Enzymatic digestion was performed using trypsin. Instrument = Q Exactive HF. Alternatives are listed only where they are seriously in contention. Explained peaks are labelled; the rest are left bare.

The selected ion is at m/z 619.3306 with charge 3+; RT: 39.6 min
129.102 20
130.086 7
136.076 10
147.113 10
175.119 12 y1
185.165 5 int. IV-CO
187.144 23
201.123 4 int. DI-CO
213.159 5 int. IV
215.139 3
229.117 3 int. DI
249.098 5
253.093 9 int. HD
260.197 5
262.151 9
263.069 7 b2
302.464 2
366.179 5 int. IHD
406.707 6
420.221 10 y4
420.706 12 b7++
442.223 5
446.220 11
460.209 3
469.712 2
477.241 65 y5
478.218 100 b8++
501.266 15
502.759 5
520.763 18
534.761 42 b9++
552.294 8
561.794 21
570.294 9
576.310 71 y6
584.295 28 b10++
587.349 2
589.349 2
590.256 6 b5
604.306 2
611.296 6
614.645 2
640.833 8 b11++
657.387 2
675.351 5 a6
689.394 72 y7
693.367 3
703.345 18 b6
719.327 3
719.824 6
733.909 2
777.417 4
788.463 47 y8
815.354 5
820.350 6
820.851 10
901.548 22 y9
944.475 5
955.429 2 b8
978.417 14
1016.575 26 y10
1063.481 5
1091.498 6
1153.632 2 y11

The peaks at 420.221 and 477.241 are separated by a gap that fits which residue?
A residue mass of 57.021, that of glycine (G), matches the observed gap of 57.020.

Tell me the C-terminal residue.
R = arginine.

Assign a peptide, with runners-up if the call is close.
M(+15.99)DKAQIHDIVLVGGSTR
Confidence: confident
Other candidates: none found

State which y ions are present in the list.
y1, y4, y5, y6, y7, y8, y9, y10 and y11.